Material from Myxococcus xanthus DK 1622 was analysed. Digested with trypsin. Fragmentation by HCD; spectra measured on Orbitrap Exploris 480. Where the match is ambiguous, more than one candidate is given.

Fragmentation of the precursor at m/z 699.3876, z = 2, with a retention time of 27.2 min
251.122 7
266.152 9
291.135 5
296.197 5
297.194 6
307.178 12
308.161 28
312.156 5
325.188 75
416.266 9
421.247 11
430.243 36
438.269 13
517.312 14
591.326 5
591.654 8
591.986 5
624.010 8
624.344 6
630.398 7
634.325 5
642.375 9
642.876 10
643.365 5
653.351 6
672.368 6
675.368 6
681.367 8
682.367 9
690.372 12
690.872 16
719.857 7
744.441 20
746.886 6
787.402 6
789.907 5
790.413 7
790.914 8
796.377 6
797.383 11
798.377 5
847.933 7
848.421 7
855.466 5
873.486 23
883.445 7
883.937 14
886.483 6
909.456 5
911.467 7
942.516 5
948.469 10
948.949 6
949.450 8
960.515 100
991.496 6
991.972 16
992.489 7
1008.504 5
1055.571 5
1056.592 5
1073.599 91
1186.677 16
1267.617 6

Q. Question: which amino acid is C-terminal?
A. R = arginine.

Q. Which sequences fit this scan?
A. NPILSENLTGLAR
Est. probability: 99%

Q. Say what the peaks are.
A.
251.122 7 n/a
266.152 9 n/a
291.135 5 n/a
296.197 5 n/a
297.194 6 a3
307.178 12 b3-H2O
308.161 28 b3-NH3
312.156 5 n/a
325.188 75 b3
416.266 9 y4
421.247 11 b4-NH3
430.243 36 n/a
438.269 13 b4
517.312 14 y5
591.326 5 n/a
591.654 8 n/a
591.986 5 n/a
624.010 8 n/a
624.344 6 n/a
630.398 7 y6
634.325 5 n/a
642.375 9 y12(2+)
642.876 10 y12(2+) 13C
643.365 5 n/a
653.351 6 n/a
672.368 6 n/a
675.368 6 n/a
681.367 8 n/a
682.367 9 n/a
690.372 12 n/a
690.872 16 precursor-NH3(2+)
719.857 7 n/a
744.441 20 y7
746.886 6 n/a
787.402 6 n/a
789.907 5 n/a
790.413 7 n/a
790.914 8 n/a
796.377 6 n/a
797.383 11 n/a
798.377 5 n/a
847.933 7 n/a
848.421 7 n/a
855.466 5 y8-H2O
873.486 23 y8
883.445 7 n/a
883.937 14 n/a
886.483 6 n/a
909.456 5 n/a
911.467 7 n/a
942.516 5 y9-H2O
948.469 10 n/a
948.949 6 n/a
949.450 8 n/a
960.515 100 y9
991.496 6 n/a
991.972 16 n/a
992.489 7 n/a
1008.504 5 n/a
1055.571 5 n/a
1056.592 5 n/a
1073.599 91 y10
1186.677 16 y11
1267.617 6 n/a